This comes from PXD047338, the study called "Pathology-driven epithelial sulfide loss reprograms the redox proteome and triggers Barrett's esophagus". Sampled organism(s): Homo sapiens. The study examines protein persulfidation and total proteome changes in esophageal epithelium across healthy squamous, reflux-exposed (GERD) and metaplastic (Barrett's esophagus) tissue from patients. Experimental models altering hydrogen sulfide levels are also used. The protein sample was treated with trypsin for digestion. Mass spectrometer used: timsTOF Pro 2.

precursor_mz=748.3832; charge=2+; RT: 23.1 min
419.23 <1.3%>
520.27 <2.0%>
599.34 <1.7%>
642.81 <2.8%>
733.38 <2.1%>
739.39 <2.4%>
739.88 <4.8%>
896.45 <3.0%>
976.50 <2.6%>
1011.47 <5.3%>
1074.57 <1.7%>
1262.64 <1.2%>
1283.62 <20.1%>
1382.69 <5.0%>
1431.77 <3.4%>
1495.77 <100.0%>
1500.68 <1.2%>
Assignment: IVSGKDYNVTANSK
Certainty: almost certain, 99%
Modified residues: none | Molecular formula: C64H106N18O23 | Theoretical neutral mass: 1494.7678 Da | Bond coverage: 8 of 13 | Source protein: L-lactate dehydrogenase A chain (LDHA, P00338) | Organism: Homo sapiens | Precursor neutral mass: 1494.752 Da | Residues whose order the peaks leave open: S3-K5, N8-V9, A11-N12, S13-K14
Annotated peaks: precursor = 1495.77, y12 = 1283.62, y9 = 1011.47, y13 = 1382.69, precursor-NH3(2+) = 739.88, y8 = 896.45, b9 = 976.50, precursor-H2O(2+) = 739.39, y7 = 733.38, y5 = 520.27, y4 = 419.23, b12 = 1262.64